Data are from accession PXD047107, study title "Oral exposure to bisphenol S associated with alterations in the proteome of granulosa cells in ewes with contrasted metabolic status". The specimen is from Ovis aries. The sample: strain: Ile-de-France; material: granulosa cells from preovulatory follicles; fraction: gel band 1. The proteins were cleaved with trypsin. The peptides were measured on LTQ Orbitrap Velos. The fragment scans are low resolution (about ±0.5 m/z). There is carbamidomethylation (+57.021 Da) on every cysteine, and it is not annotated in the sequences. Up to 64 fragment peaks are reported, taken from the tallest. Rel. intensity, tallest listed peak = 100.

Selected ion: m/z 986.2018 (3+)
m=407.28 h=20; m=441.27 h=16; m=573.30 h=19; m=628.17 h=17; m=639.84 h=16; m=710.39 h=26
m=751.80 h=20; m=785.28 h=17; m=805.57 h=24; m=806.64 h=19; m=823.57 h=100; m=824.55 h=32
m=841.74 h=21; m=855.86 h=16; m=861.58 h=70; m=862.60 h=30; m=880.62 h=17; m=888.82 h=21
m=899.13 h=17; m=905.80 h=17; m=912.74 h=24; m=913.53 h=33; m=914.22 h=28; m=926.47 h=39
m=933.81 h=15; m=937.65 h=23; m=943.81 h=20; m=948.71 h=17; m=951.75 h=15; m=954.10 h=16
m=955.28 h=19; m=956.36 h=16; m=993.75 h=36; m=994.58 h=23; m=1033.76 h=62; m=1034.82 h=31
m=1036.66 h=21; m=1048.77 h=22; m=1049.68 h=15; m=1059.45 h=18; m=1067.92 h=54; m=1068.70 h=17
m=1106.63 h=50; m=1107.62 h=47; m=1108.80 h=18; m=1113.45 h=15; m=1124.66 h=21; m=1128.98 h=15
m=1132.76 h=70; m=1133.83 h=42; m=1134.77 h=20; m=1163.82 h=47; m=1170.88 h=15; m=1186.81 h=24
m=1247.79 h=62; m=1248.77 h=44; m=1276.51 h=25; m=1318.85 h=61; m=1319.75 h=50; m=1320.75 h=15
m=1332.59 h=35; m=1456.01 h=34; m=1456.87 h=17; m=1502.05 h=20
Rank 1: KGEEEHLGILGPQLHADVGDKVNIIFK - 0.99
Precursor error: +0.6 ppm
Explained intensity: 67%
Backbone bonds with an ion: 17 of 26
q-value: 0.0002
Measured neutral mass: 2955.584 Da
Residues the ladder does not order: G2-E5, P12-Q13, G19-D20, K21-I24, F26-K27
Matched peaks: 407.28 [y3+], 861.58 [y7+], 1033.76 [y9+], 1132.76 [y10+], 1247.79 [y11+], 1318.85 [y12+], 1456.01 [y13+], 785.28 [y14++], 926.47 [y17++], 1067.92 [y20++], 943.81 [y26+++], 573.30 [b5+], 710.39 [b6+], 823.57 [b7+], 880.62 [b8+], 993.75 [b9+], 1106.63 [b10+], 1163.82 [b11+], 1502.05 [b14+], 751.80 [b14++], 855.86 [b16++], 1048.77 [b20++], 1332.59 [b25++], 805.57 [b7-H2O+], 888.82 [b25+++ or y16-H2O++], 824.55 [b7+ 13C], 862.60 [y7+ 13C], 994.58 [b9+ 13C], 1034.82 [y9+ 13C], 1133.83 [y10+ 13C], 1248.77 [y11+ 13C], 1319.75 [y12+ 13C], 1456.87 [y13+ 13C]